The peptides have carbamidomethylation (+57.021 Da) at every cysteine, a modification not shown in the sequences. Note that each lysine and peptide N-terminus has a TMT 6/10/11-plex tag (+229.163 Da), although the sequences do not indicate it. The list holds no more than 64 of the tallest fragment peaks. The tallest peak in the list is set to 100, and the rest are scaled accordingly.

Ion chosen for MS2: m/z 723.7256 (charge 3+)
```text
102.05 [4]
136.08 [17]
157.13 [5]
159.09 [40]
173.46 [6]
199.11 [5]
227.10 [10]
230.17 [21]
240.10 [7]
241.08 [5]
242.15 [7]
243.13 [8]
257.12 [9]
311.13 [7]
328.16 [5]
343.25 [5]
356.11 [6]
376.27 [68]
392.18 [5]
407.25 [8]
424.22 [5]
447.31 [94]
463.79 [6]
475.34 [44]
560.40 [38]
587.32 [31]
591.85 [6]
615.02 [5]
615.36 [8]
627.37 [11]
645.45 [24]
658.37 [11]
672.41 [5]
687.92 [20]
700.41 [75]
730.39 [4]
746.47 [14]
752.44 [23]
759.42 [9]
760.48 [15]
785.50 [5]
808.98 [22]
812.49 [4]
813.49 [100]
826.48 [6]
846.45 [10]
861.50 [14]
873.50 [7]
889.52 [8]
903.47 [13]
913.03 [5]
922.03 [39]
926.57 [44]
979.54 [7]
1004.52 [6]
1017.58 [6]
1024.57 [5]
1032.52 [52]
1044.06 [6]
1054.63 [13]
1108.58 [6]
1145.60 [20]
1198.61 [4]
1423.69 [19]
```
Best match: LWETSGELYDWIAK (firm, 99%)
Matched intensity: 42%
Cleavages seen: 12 of 13
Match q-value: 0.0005
Protein: phosphoadenylyl-sulfate reductase (thioredoxin) (CTHT_0012230, G0S138)
Location: 154-167
Taxon: Chaetomium thermophilum
Observed mass: 2168.155 Da
Order not fixed by the main ion series: W2-E3
Assignments: y1 +K = 376.27 | y2 +A = 447.31 | y3 +I = 560.40 | y4 +W = 746.47 | y5 +D = 861.50 | y6 +Y = 1024.57 | b1 +L = 343.25 | b3 +WE = 658.37 | b4 +T = 759.42 | b5 +S = 846.45 | b6 +G = 903.47 | b7 +E = 1032.52 | b8 +L = 1145.60 | b10 +YD = 1423.69 | a7 = 1004.52 | internal LYD = 392.18 | Imm-E = 102.05 | Imm-Y = 136.08 | Imm-W = 159.09 | whole tag = 230.17

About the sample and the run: This one is from Thermochaetoides thermophila. Recorded for this sample: strain: CGMCC 3.17990; material: mycelium; medium: CCM medium; time: 3 days growth; temperature: 30, 50 and 55 °C mixed in one TMT set; fraction: 7. Digestion enzyme: trypsin. Instrument: Q Exactive Plus (fragmentation by HCD).